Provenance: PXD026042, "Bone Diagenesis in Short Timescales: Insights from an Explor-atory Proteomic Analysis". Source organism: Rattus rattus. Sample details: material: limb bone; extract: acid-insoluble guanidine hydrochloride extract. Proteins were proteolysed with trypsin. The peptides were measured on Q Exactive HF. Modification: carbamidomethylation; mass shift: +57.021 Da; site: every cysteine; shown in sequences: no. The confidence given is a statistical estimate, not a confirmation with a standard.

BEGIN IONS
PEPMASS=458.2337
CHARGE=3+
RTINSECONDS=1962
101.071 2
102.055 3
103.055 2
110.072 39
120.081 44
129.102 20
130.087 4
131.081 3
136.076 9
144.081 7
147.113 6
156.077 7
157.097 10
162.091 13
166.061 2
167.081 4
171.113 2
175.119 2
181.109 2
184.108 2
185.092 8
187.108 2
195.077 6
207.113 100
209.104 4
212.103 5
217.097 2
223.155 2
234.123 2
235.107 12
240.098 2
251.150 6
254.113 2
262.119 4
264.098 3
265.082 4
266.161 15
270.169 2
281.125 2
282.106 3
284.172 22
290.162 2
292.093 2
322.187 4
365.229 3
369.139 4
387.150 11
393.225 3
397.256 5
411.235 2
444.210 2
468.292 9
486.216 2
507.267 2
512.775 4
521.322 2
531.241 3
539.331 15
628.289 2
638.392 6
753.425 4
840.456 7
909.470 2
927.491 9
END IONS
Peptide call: SFNPSSDVAALHK (prob. 0.99)
Modified residues: none
Calculated monoisotopic mass: 1371.6783 Da
Precursor mass error: +0.7 ppm
Bonds covered: 11 of 12
Stretches of unproven order: S1-F2
Peak identities: [(110.072, "H immonium"), (120.081, "F immonium"), (129.102, "y1-H2O+"), (130.087, "y1-NH3+"), (147.113, "y1+"), (157.097, "internal PS-CO"), (167.081, "internal PS-H2O"), (171.113, "internal VA"), (184.108, "internal NP-CO"), (185.092, "internal PS"), (207.113, "a2+"), (212.103, "internal NP"), (217.097, "b2-H2O+"), (223.155, "internal LH-CO"), (234.123, "internal FN-CO"), (235.107, "b2+"), (251.150, "internal LH"), (262.119, "internal FN"), (266.161, "y2-H2O+"), (270.169, "y5++"), (284.172, "y2+"), (322.187, "internal ALH"), (387.150, "internal PSSD"), (393.225, "internal AALH"), (397.256, "y3+"), (468.292, "y4+"), (486.216, "internal PSSDV"), (512.775, "y10++"), (539.331, "y5+"), (638.392, "y6+"), (753.425, "y7+"), (840.456, "y8+"), (909.470, "y9-H2O+"), (927.491, "y9+")]